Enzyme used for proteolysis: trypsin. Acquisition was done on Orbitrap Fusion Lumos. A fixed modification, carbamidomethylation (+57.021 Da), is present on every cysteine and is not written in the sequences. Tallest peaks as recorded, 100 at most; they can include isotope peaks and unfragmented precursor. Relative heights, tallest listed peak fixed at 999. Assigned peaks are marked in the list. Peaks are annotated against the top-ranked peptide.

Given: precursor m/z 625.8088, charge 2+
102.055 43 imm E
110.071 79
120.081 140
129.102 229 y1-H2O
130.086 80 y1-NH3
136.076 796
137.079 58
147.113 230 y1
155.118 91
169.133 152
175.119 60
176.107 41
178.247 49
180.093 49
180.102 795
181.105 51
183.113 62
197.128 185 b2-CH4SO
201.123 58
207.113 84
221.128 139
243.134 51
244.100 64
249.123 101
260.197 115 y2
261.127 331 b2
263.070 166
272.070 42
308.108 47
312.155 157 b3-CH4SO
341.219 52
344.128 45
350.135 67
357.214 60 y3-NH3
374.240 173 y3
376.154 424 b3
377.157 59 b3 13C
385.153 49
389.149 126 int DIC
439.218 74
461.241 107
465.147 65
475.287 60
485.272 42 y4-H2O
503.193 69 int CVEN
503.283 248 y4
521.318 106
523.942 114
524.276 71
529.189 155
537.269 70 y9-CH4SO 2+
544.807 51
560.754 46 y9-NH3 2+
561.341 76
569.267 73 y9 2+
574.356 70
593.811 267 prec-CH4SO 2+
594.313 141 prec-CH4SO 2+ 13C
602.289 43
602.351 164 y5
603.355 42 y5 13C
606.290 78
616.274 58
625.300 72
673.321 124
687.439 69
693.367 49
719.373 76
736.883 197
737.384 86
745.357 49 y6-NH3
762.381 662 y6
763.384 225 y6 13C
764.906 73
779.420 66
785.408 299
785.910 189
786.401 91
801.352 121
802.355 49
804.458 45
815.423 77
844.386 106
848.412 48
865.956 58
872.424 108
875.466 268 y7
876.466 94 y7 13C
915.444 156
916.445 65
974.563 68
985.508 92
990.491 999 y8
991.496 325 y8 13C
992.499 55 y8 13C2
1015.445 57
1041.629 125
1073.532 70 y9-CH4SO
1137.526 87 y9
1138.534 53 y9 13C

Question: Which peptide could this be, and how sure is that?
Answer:
1. LM(ox)DICVENIK	99%

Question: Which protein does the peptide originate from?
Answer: Glycerate dehydrogenase (PIOMA14_I_0656, A0A0S3UI16), residues 299 to 308; number of other genes with the same peptide: 9.

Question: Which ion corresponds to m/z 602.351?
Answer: Peak m/z 602.351 -> y5: the last 5 residues (VENIK), charge 1+.

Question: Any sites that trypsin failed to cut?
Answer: Missed sites: 0.